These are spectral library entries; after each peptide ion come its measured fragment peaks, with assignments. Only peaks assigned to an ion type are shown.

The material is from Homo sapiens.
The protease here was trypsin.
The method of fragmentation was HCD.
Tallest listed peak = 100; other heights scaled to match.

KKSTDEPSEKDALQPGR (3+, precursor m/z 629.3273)
m/z = 101.071, I = 5, ann = imm(Q);
m/z = 102.055, I = 5, ann = imm(E);
m/z = 129.102, I = 100, ann = b2²⁺;
m/z = 159.077, I = 4, ann = int. DA-CO;
m/z = 175.119, I = 6, ann = y1;
m/z = 187.071, I = 4, ann = int. DA;
m/z = 227.102, I = 4, ann = int. EP;
m/z = 240.170, I = 3, ann = b2-NH3;
m/z = 257.197, I = 6, ann = b2;
m/z = 312.169, I = 4, ann = y3-NH3;
m/z = 329.193, I = 29, ann = y3;
m/z = 442.753, I = 5, ann = y8²⁺;
m/z = 457.252, I = 5, ann = y4;
m/z = 570.335, I = 11, ann = y5;
m/z = 586.628, I = 11, ann = y16³⁺;
m/z = 599.316, I = 28, ann = y11²⁺;
m/z = 623.648, I = 6, ann = precursor-NH3³⁺;
m/z = 623.986, I = 14, ann = precursor-NH3³⁺ 13C;
m/z = 641.369, I = 19, ann = y6;
m/z = 654.834, I = 6, ann = y12-H2O²⁺;
m/z = 663.839, I = 4, ann = y12²⁺;
m/z = 689.342, I = 14, ann = b6;
m/z = 721.349, I = 4, ann = y13²⁺;
m/z = 756.399, I = 34, ann = y7;
m/z = 771.873, I = 4, ann = y14²⁺;
m/z = 815.391, I = 43, ann = y15²⁺;
m/z = 870.427, I = 5, ann = y16-H2O²⁺;
m/z = 879.436, I = 22, ann = y16²⁺;
m/z = 884.499, I = 5, ann = y8
ID confidence: 99%

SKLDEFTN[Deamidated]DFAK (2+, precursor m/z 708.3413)
m/z = 120.081, I = 14, ann = imm(F);
m/z = 129.102, I = 100, ann = y1-H2O;
m/z = 130.086, I = 12, ann = y1-NH3;
m/z = 147.113, I = 25, ann = y1;
m/z = 198.122, I = 7, ann = b2-H2O;
m/z = 216.134, I = 47, ann = b2;
m/z = 218.152, I = 9, ann = y2;
m/z = 311.207, I = 16, ann = b3-H2O;
m/z = 329.218, I = 17, ann = b3;
m/z = 365.220, I = 20, ann = y3;
m/z = 444.247, I = 12, ann = b4;
m/z = 480.246, I = 18, ann = y4;
m/z = 595.271, I = 20, ann = y5;
m/z = 664.828, I = 10, ann = y11²⁺;
m/z = 696.313, I = 13, ann = y6;
m/z = 699.329, I = 9, ann = precursor-H2O²⁺;
m/z = 720.351, I = 5, ann = b6;
m/z = 821.401, I = 6, ann = b7;
m/z = 826.364, I = 6, ann = y7-NH3;
m/z = 843.388, I = 23, ann = y7;
m/z = 972.436, I = 14, ann = y8;
m/z = 1051.439, I = 8, ann = b9;
m/z = 1087.475, I = 70, ann = y9;
m/z = 1200.539, I = 51, ann = y10
ID confidence: 99%

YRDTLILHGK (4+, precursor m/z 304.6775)
m/z = 110.072, I = 47, ann = imm(H);
m/z = 112.088, I = 6, ann = imm(R-NH3);
m/z = 129.103, I = 27, ann = y1-H2O;
m/z = 130.087, I = 23, ann = y1-NH3;
m/z = 136.076, I = 100, ann = imm(Y);
m/z = 147.113, I = 30, ann = y1;
m/z = 186.124, I = 6, ann = y2-H2O;
m/z = 204.135, I = 31, ann = y2;
m/z = 308.172, I = 7, ann = int. LHG;
m/z = 320.172, I = 10, ann = b2;
m/z = 323.183, I = 10, ann = y3-H2O;
m/z = 341.194, I = 66, ann = y3;
m/z = 355.172, I = 6, ann = int. RDT-H2O;
m/z = 364.236, I = 9, ann = int. ILH;
m/z = 373.184, I = 12, ann = int. RDT;
m/z = 435.200, I = 21, ann = b3;
m/z = 454.278, I = 53, ann = y4;
m/z = 486.268, I = 13, ann = int. RDTL;
m/z = 508.252, I = 14, ann = a4;
m/z = 518.236, I = 6, ann = b4-H2O;
m/z = 536.247, I = 24, ann = b4;
m/z = 567.363, I = 19, ann = y5
ID confidence: 99%